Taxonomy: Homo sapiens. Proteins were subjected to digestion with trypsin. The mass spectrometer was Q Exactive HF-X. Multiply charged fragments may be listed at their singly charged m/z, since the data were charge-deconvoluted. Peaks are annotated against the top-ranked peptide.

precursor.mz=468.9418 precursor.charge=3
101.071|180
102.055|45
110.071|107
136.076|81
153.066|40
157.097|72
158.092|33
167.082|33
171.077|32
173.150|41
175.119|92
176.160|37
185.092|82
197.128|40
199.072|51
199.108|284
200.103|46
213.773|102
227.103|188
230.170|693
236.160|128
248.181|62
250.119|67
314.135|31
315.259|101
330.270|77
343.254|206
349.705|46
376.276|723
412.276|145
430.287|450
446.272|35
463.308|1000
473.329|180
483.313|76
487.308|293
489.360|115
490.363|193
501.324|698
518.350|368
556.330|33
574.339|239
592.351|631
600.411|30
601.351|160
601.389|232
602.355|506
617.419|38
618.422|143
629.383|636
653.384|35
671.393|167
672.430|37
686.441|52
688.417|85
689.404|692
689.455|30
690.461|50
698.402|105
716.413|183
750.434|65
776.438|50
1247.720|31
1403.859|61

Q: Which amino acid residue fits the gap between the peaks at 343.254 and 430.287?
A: The residue matching the gap of 87.033 is serine (S), residue mass 87.032.

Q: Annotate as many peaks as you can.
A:
ion	m/z
y_1	376.276
y_2	463.308
y_3	592.351
y_4	689.404
y_5	776.438
b_1	343.254
b_2	430.287
b_3	501.324
b_4	629.383
b_5	716.413
y_3-H2O	574.339
y_4-H2O	671.393
b_2-H2O	412.276
b_3-H2O	483.313
b_5-H2O	698.402
a_1	315.259
a_3	473.329
a_4	601.389
a_5	688.417
internal-SP-CO	157.097
internal-SP-H2O	167.082
internal-SP	185.092
internal-PE-CO	199.108
internal-AQ	200.103
internal-PE	227.103
internal-SPE	314.135
imm Q	101.071
imm E	102.055
whole tag	230.170

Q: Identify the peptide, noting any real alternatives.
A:
  (tmt)-LSAQSPESK(tmt) - very strong, 99%

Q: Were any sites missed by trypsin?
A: None.

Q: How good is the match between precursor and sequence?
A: Expected m/z 468.9415; deviation +0.7 ppm.